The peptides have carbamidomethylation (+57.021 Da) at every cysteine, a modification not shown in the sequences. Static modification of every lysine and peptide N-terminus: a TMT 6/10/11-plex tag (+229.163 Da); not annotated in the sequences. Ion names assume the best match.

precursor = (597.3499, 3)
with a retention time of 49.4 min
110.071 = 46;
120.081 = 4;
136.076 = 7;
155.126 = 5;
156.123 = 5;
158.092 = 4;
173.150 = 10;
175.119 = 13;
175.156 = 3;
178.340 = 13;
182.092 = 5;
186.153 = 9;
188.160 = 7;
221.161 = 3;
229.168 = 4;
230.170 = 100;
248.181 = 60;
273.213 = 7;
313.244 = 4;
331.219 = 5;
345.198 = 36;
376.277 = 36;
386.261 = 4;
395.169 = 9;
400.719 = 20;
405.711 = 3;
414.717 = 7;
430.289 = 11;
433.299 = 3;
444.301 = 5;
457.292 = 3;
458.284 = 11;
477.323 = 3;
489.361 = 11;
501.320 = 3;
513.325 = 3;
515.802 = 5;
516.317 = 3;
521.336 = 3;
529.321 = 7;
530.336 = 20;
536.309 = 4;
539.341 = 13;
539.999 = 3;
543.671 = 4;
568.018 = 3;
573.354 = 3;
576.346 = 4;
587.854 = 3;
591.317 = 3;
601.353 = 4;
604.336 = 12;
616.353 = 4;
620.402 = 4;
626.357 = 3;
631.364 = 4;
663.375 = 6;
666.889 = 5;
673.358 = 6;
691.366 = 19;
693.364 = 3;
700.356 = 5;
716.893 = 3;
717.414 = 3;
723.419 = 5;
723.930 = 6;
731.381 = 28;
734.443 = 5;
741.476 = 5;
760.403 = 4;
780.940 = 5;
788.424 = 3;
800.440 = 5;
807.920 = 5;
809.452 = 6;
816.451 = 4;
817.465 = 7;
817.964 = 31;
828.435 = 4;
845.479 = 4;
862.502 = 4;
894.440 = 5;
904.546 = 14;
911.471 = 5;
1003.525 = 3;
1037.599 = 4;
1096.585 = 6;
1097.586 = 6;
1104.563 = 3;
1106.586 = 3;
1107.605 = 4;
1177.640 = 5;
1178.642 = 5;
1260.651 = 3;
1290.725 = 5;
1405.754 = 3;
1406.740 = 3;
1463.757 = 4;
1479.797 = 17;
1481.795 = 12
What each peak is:
| m/z | ion |
|---|---|
| 376.277 | y1+ |
| 539.341 | y2+ |
| 530.336 | y4++ |
| 587.854 | y5++ |
| 631.364 | y6++ |
| 666.889 | y7++ |
| 345.198 | b1+ |
| 458.284 | b2+ |
| 529.321 | b3+ |
| 616.353 | b4+ |
| 731.381 | b5+ |
| 894.440 | b6+ |
| 626.357 | b7++ |
| 430.289 | a2+ |
| 136.076 | imm Y |
| 230.170 | tag ion |
Best match: DIASDYKYK
Posterior probability: 0.99
Modifications: only the fixed ones; Theoretical neutral mass: 1789.0230 Da; Share of listed intensity explained: 33%; Bonds covered: 8 of 8; Protein: Nebulin (NEB, P20929); Neutral mass: 1789.028 Da

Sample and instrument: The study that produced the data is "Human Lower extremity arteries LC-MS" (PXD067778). Sample from Homo sapiens. Peptides were generated by digestion with trypsin. The peptide ions were fragmented by HCD; the mass spectrometer was TripleTOF 5600.